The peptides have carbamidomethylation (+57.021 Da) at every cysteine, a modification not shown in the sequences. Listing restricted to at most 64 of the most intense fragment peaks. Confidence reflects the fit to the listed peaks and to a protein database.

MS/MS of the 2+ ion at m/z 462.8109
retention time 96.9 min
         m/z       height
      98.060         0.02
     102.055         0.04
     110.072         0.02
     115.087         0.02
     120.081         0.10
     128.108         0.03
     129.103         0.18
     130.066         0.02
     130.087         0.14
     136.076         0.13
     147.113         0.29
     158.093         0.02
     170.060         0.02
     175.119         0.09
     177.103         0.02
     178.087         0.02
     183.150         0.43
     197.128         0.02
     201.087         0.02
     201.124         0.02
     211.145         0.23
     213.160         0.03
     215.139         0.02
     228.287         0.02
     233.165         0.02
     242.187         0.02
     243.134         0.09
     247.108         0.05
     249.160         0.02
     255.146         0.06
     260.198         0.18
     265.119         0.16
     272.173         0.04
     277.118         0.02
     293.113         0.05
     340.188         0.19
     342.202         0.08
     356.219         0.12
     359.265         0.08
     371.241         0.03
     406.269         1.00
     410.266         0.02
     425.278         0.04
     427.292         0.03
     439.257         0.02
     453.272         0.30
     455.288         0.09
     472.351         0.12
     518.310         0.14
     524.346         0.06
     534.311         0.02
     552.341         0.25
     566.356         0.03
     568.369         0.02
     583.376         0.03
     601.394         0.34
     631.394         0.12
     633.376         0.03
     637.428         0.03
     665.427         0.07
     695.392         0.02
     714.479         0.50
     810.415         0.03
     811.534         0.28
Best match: LPLELVIK (prob. 99%)
Mass error: +1.8 ppm; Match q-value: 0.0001; Source protein: Uncharacterized protein (A0A8R2AN70); Taxon: Bombyx mori
Peak annotations:
E immonium 102.055
y1-H2O 129.103
y1-NH3 130.087
y1 147.113
a2 183.150
b2 211.145
internal LV 213.160
internal LE-CO 215.139
y2-H2O 242.187
internal LE 243.134
y2 260.198
internal PLE 340.188
internal ELV 342.202
internal LEL 356.219
y3 359.265
y7^2+ 406.269
a4 425.278
b4 453.272
internal LELV 455.288
y4 472.351
internal PLELV 552.341
b5 566.356
y5 601.394
a6 637.428
b6 665.427
y6 714.479
y7 811.534

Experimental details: Source organism: Bombyx mori. Recorded for this sample: material: whole animal; time: pupa, day 3 post-pupation; stage: pupa. Digestion of the proteins employed trypsin. Recorded with HCD fragmentation (instrument: Orbitrap Exploris 480).